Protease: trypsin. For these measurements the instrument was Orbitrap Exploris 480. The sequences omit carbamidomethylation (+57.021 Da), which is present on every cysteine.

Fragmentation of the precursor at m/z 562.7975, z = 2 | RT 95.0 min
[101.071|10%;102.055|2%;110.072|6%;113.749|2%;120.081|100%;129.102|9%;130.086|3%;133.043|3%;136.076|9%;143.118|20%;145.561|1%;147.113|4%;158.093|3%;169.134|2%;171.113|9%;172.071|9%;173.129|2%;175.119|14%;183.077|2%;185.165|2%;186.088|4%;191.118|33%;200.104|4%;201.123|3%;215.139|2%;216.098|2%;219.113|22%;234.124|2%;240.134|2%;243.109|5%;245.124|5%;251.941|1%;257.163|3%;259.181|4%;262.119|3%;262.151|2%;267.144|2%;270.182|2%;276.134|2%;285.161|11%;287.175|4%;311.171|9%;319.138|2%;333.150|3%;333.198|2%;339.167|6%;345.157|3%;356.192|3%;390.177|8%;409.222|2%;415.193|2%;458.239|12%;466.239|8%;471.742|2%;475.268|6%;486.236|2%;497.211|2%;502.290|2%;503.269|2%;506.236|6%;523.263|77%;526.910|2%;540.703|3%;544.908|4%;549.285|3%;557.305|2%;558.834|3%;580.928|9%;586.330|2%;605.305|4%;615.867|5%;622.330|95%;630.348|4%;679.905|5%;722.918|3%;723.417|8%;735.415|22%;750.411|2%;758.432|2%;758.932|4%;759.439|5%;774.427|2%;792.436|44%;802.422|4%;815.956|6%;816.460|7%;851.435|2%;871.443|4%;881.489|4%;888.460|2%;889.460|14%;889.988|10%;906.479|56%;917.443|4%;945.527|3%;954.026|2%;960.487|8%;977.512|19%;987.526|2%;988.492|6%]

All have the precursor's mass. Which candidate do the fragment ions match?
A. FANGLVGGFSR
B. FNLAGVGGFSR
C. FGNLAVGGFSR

The answer is A, FANGLVGGFSR. b and y ions matched to peaks: 12 for A, 9 for B and 9 for C.

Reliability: near certain, 99%
What each peak is: 175.119: y1; 262.151: y2; 409.222: y3; 466.239: y4; 523.263: y5; 622.330: y6; 735.415: y7; 792.436: y8; 906.479: y9; 977.512: y10; 219.113: b2; 390.177: b4; 158.093: y1-NH3; 245.124: y2-NH3; 506.236: y5-NH3; 605.305: y6-NH3; 774.427: y8-H2O; 889.460: y9-NH3; 960.487: y10-NH3; 486.236: b5-NH3; 191.118: a2; 143.118: GL-CO internal; 171.113: GL internal; 172.071: NG internal; 186.088: AN internal; 243.109: ANG internal; 262.119: GGF internal; 270.182: GLV internal; 356.192: ANGL internal; 120.081: imm. F